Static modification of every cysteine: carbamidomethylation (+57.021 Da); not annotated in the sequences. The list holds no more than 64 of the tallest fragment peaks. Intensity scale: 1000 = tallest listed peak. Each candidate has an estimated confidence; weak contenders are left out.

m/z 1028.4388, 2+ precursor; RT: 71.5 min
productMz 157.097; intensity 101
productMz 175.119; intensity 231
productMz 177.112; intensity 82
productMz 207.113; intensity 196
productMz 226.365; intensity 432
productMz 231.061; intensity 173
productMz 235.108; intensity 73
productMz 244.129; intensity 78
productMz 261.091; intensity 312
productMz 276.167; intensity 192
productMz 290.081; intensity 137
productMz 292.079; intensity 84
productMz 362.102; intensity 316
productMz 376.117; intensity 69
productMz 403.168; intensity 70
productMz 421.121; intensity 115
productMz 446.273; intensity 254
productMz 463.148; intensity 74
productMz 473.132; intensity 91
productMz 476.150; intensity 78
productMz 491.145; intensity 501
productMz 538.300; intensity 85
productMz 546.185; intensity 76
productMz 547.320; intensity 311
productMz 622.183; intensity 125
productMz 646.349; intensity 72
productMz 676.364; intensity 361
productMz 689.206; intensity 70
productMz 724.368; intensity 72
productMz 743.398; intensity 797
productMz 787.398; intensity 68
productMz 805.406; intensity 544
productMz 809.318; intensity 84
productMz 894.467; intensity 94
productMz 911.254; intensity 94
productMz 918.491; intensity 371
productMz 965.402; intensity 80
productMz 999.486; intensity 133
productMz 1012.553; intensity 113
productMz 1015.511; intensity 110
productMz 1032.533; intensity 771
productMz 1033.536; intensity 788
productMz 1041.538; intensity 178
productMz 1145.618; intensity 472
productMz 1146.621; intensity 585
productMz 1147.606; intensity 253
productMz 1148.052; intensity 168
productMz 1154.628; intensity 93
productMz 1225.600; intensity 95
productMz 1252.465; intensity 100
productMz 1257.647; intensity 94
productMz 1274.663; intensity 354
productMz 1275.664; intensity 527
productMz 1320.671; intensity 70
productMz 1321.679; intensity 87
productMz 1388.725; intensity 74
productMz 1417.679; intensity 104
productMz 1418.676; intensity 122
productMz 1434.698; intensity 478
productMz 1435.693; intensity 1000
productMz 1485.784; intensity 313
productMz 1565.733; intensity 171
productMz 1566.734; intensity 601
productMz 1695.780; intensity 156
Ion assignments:
- 175.12: y_1 +R
- 276.17: y_2 +T
- 446.27: y_4 +GL
- 547.32: y_5 +T
- 676.36: y_6 +E
- 805.41: y_7 +E
- 918.49: y_8 +L
- 1032.53: y_9 +N
- 1145.62: y_10 +L
- 1274.66: y_11 +E
- 1434.70: y_12 +C
- 1565.73: y_13 +M
- 231.06: b_2 +DD
- 362.10: b_3 +M
- 491.15: b_4 +E
- 622.18: b_5 +M
- 911.25: b_7 +CE
- 787.40: y_7-H2O
- 1015.51: y_9-NH3
- 473.13: b_4-H2O
- 463.15: a_4
- 261.09: int. ME
- 290.08: int. CE
- 292.08: int. MC
- 376.12: int. DME
- 403.17: int. CEL
- 421.12: int. EMC
- 1033.54: y_9 13C
- 1146.62: y_10 13C
- 1275.66: y_11 13C
Match: DDMEMCELNLEETGLTR 0.99
Theoretical neutral mass: 2054.8595 Da
Error: +1.7 ppm
Matched intensity: 58%
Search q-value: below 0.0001
Protein match: Unconventional myosin-VI (MYO6, Q9UM54)
Protein's organism: Homo sapiens
Neutral mass: 2054.863 Da

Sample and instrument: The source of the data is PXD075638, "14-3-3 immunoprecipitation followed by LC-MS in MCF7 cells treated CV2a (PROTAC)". Origin (species): Homo sapiens. Sample conditions: strain: MCF7; material: cells; extract: pan-14-3-3 immunoprecipitation. The peptides come from proteins digested with trypsin. Instrument: Orbitrap Exploris 480, HCD.